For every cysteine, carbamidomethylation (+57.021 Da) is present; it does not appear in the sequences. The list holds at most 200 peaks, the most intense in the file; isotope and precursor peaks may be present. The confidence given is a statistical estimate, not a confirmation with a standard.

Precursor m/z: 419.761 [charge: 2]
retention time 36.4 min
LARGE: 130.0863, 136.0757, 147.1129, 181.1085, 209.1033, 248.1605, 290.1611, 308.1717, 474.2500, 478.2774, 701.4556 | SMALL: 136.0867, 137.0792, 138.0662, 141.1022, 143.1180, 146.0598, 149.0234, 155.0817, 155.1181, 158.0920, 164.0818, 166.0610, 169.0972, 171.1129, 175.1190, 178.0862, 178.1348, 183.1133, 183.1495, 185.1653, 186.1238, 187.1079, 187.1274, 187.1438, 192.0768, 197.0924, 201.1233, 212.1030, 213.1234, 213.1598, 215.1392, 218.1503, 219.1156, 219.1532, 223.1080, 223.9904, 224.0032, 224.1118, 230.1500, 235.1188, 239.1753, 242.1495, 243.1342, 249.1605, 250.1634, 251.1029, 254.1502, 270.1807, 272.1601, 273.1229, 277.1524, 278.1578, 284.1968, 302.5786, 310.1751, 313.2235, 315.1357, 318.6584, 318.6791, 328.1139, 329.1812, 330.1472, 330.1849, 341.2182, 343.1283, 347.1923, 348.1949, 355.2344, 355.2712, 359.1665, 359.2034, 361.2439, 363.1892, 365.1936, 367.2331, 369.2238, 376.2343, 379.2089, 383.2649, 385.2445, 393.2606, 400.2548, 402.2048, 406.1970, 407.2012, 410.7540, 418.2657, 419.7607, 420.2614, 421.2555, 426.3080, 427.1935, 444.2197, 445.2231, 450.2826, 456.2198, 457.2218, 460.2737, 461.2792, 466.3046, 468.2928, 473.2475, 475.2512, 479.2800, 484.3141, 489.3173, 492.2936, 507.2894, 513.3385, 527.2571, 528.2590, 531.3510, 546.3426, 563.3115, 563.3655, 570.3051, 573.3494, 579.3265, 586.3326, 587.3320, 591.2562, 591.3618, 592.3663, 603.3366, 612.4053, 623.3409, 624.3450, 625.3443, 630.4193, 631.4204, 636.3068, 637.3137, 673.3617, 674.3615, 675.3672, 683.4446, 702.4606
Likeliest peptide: HAVLGLTK (99%)
PTMs: none
Elemental formula: C38H67N11O10
Share of listed intensity explained: 54%
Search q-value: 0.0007
Protein match: Xanthoxin dehydrogenase (KK1_002751, A0A151SNU2)
Protein positions: 39-46
Protein's organism: Cajanus cajan
Measured neutral mass: 837.507 Da
Stretches of unproven order: L4-G5
Annotation: 130.0863 [y1-NH3], 143.1180 [internal AV-CO], 147.1129 [y1], 171.1129 [internal AV], 181.1085 [a2], 185.1653 [internal VL-CO], 187.1438 [internal LT-CO], 201.1233 [y4-NH3++], 209.1033 [b2], 213.1598 [internal VL], 215.1392 [internal LT], 230.1500 [y2-H2O], 248.1605 [y2], 254.1502 [internal GLT-H2O], 270.1807 [internal VLG], 272.1601 [internal GLT], 284.1968 [internal AVL], 290.1611 [b3-H2O], 308.1717 [b3], 341.2182 [internal AVLG], 361.2439 [y3], 383.2649 [internal VLGL], 385.2445 [internal LGLT], 400.2548 [y4-H2O], 410.7540 [prec-H2O++], 419.7607 [prec++], 420.2614 [prec++ 13C], 450.2826 [a5], 478.2774 [b5], 479.2800 [b5 13C], 513.3385 [y5-H2O], 531.3510 [y5], 563.3655 [a6], 573.3494 [b6-H2O], 591.3618 [b6], 592.3663 [b6 13C], 612.4053 [y6-H2O], 630.4193 [y6], 631.4204 [y6 13C], 683.4446 [y7-H2O], 701.4556 [y7], 702.4606 [y7 13C]

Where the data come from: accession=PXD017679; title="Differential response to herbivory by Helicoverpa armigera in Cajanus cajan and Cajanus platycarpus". In terms of species, the sample is from Cajanus cajan. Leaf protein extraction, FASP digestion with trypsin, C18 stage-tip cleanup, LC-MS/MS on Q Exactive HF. Recorded for this sample: material: leaf. Proteins were cut into peptides with trypsin. Spectrometer: Q Exactive HF.